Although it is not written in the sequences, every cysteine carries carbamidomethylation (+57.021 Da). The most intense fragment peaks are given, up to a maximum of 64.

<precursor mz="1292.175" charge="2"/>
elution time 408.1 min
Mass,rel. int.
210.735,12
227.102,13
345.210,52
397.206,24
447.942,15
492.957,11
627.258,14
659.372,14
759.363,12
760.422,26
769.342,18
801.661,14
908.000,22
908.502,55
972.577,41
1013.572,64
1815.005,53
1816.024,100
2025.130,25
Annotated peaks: 345.210 (y3 +PTK) | 659.372 (y6 +GEK) | 760.422 (y7 +T) | 972.577 (y9 +LV) | 1815.005 (y16) | 908.000 (y16(2+)) | 2025.130 (y18 +PL) | 769.342 (b8) | 227.102 (int(EP)) | 397.206 (int(LPEG))
Leading candidate: ADDGAEPLPEGLFWLLVTGEKPTK
ID confidence: highly likely, 90%
Could also be: none close
Mods: none
Matched intensity: 49%
Bond coverage: 6 of 23
Neutral mass: 2582.335 Da
Residues the ladder does not order: A1-E6, P7-L8, P9-L15, L16-V17, G19-K21, P22-K24

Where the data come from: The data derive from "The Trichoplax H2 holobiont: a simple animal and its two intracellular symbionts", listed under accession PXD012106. The sample material stems from Trichoplax sp. H2. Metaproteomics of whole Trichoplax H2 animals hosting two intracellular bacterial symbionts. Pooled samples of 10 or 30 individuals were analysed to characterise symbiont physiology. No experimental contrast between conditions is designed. Sample details: material: whole animals. The proteins had been digested by trypsin. The fragmentation method was HCD, and the measurements were made on Q Exactive.